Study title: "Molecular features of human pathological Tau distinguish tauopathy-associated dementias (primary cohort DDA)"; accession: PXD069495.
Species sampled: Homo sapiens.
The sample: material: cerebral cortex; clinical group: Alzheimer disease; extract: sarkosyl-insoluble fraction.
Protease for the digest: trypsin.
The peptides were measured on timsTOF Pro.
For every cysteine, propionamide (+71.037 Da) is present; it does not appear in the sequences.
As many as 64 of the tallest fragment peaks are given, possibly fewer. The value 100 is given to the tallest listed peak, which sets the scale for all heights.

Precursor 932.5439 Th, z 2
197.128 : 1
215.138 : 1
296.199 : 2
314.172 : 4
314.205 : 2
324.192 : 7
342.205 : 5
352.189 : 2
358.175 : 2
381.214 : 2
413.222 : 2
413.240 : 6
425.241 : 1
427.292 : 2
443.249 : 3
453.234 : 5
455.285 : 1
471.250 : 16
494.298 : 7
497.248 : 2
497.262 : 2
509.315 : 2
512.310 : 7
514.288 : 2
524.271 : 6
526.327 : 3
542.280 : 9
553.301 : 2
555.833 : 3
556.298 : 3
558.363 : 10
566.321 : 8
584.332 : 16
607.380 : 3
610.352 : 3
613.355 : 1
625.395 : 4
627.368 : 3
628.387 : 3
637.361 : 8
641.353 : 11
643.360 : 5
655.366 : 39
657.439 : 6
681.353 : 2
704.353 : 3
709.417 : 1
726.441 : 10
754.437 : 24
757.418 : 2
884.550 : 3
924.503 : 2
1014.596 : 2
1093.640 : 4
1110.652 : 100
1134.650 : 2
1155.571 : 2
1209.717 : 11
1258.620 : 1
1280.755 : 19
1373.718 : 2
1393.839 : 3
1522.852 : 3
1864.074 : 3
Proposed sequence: ELVEIAVPENLVGAILGK (prob. 90%)
Modified residues: none
Elemental formula: C85H146N20O26
Calculated mass: 1863.0717 Da
Intensity explained: 74%
Cleavages seen: 8 of 17
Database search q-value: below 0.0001
Observed mass: 1863.073 Da
Residues the ladder does not order: E1-V3, P8-E9, N10-L11, G13-K18
Peak annotations:
y11: 1110.652
b6: 655.366
b7: 754.437
y13: 1280.755
b5: 584.332
b4: 471.250
y12: 1209.717
y6: 558.363
a7: 726.441
b5-H2O: 566.321
b6-H2O: 637.361
b3-H2O: 324.192
int VEIA: 413.240
y7: 657.439
b3: 342.205
b4-H2O: 453.234
int EIA: 314.172
y11-NH3: 1093.640
y14: 1393.839
a4: 443.249
p: 1864.074
y9: 884.550
y11^2: 555.833
int PENLV: 553.301
a3: 314.205
int LVEI: 455.285
int VP: 197.128
a2: 215.138